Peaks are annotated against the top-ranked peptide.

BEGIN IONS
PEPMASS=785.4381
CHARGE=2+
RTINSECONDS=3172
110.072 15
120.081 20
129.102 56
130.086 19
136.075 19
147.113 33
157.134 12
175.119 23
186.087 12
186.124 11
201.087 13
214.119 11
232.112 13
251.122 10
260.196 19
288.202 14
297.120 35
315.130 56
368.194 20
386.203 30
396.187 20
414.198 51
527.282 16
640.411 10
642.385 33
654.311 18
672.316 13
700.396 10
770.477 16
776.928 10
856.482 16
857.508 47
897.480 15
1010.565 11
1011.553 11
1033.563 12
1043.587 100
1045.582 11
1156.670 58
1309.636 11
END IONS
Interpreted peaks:
* 147.113 = y1
* 260.196 = y2
* 642.385 = y6
* 770.477 = y7
* 857.508 = y8
* 1043.587 = y9
* 1156.670 = y10
* 201.087 = b2
* 315.130 = b3
* 414.198 = b4
* 527.282 = b5
* 129.102 = y1-H2O
* 130.086 = y1-NH3
* 297.120 = b3-H2O
* 396.187 = b4-H2O
* 386.203 = a4
* 776.928 = precursor-NH3^2
* 186.087 = internal AN
* 186.124 = internal KG
* 214.119 = internal NV
Candidates:
  EANVIWSKGPDIIK [99%]
Modifications: none | Calculated mass: 1568.8562 Da | Precursor mass error: +3.4 ppm | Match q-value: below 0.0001 | Taxon: Mus musculus | Observed mass: 1568.862 Da

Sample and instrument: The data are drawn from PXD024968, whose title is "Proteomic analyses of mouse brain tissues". Derived from Mus musculus. For digestion, trypsin was used. Peptides were fragmented with HCD and the spectra were recorded on Q Exactive HF.